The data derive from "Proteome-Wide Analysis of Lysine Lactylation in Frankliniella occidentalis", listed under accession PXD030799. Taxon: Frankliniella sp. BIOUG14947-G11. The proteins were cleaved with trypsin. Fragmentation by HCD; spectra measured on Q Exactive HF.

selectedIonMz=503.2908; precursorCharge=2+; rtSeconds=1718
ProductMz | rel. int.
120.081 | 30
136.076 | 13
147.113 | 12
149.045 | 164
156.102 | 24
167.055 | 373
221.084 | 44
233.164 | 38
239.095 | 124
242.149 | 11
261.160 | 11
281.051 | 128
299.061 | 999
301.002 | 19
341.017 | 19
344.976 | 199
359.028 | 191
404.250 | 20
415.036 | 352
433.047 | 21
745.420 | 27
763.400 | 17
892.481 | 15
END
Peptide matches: {"LFNQVGK(lac)K": 0.40}
Neutral mass: 1004.567 Da
Annotation: 120.081 [Imm-F]; 147.113 [y1]; 233.164 [a2]; 261.160 [b2]; 404.250 [y3]; 745.420 [y6]; 892.481 [y7]